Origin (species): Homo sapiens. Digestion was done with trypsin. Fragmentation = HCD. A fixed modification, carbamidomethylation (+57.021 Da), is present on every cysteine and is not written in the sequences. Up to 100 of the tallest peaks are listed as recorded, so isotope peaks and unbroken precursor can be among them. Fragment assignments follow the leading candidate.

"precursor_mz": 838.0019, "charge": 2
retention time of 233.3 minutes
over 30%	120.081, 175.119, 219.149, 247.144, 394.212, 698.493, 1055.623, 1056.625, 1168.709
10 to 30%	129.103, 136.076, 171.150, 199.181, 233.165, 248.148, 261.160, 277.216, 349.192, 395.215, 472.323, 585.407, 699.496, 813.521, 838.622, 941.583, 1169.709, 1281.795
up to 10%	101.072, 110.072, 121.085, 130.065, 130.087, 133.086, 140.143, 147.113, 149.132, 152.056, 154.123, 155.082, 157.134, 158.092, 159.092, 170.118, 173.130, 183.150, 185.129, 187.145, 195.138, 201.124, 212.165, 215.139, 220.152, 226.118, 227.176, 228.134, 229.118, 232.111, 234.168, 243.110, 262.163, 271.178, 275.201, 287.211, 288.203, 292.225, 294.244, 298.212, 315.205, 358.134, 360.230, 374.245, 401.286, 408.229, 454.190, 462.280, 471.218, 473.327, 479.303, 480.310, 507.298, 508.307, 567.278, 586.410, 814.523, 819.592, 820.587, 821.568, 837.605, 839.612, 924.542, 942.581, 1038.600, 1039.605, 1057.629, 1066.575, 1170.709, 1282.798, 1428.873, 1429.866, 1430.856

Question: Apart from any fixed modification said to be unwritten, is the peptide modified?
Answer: No reportable modification.

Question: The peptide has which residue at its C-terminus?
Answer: Arginine, written R.

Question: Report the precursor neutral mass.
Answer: Take the m/z, subtract 1.00728, multiply what remains by 2, and you get 1673.989 Da.

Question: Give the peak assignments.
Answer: {"175.119": "y1", "288.203": "y2", "401.286": "y3", "472.323": "y4", "585.407": "y5", "698.493": "y6", "813.521": "y7", "941.583": "y8", "1055.623": "y9", "1168.709": "y10", "1281.795": "y11", "1428.873": "y12", "247.144": "b2", "394.212": "b3", "507.298": "b4", "158.092": "y1-NH3", "271.178": "y2-NH3", "924.542": "y8-NH3", "1038.600": "y9-NH3", "219.149": "a2", "479.303": "a4", "157.134": "internal IA-CO", "185.129": "internal IA", "199.181": "internal LI-CO", "201.124": "internal DL-CO", "227.176": "internal LI", "228.134": "internal IN", "229.118": "internal DL", "233.165": "internal FL-CO", "243.110": "internal NQ", "261.160": "internal FL", "298.212": "internal LIA", "358.134": "internal NQD", "360.230": "internal VFL", "374.245": "internal FLI", "471.218": "internal INQD", "101.072": "imm Q", "120.081": "imm F", "121.085": "imm F+i", "220.152": "a2+i", "234.168": "internal FL-CO+i", "248.148": "b2+i", "262.163": "internal FL+i", "395.215": "b3+i", "473.327": "y4+i", "480.310": "a4+i", "586.410": "y5+i", "699.496": "y6+i", "814.523": "y7+i", "942.581": "y8+i", "1039.605": "y9-NH3+i", "1056.625": "y9+i", "1057.629": "y9+2i", "1169.709": "y10+i", "1170.709": "y10+2i", "1282.798": "y11+i", "1429.866": "y12+i"}

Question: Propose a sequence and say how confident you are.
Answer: FVFLINQDLIALIR
Est. probability: 0.99

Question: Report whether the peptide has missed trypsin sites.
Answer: Zero.

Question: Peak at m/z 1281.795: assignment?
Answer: Identity of m/z 1281.795: y11 - the last 11 residues (LINQDLIALIR), charge 1+.